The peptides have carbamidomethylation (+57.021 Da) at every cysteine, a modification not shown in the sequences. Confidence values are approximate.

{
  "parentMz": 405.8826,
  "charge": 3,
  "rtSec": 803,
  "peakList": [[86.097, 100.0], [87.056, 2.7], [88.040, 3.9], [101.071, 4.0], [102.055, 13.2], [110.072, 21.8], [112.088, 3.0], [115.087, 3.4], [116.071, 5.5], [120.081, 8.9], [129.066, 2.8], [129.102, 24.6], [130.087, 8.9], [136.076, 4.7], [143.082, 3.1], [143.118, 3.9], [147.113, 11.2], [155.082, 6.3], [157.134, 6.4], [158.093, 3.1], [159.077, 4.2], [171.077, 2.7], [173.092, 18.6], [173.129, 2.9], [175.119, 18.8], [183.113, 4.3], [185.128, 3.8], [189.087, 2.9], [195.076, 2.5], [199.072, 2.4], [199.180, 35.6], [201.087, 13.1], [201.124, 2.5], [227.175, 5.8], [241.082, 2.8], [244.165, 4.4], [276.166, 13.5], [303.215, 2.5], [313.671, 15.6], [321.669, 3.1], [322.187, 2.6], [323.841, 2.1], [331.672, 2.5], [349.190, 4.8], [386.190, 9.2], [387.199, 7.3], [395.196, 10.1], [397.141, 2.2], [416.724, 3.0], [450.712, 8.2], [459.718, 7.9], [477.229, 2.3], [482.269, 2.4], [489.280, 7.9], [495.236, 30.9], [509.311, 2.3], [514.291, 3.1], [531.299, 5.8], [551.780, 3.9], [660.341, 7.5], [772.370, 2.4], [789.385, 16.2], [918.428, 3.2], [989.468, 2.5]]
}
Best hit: LIAEEENNKR (confidence 0.99)
Mods: none | Chemical formula: C50H86N16O19 | Calculated monoisotopic mass: 1214.6255 Da | Precursor error: +0.4 ppm | Bond coverage: 8 of 9 | Protein: Coiled-coil protein (GL50803_0016332, A8BXG3) | Protein positions: 1390-1399 | Species: Giardia intestinalis | Measured neutral mass: 1214.626 Da
Peak identities: [(175.119, "y1"), (303.215, "y2"), (531.299, "y4"), (660.341, "y5"), (789.385, "y6"), (395.196, "y6^2+"), (918.428, "y7"), (459.718, "y7^2+"), (989.468, "y8"), (495.236, "y8^2+"), (551.780, "y9^2+"), (227.175, "b2"), (158.093, "y1-NH3"), (321.669, "y5-H2O^2+"), (386.190, "y6-H2O^2+"), (450.712, "y7-H2O^2+"), (199.180, "a2"), (157.134, "int. IA-CO"), (173.092, "int. AE-CO"), (185.128, "int. IA"), (201.087, "int. AE"), (86.097, "imm. L/I"), (87.056, "imm. N"), (102.055, "imm. E"), (112.088, "imm. R-NH3")]

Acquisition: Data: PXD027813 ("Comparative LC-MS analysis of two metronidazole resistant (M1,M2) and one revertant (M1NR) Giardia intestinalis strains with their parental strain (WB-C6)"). The sample analysed here came from Giardia lamblia ATCC 50803. Sample conditions: material: trophozoite cells; medium: TYI-S-33; strain: WB-C6; genotype: parental, metronidazole sensitive. Peptides were produced with trypsin as the protease. Run on Q Exactive Plus, fragmented with HCD.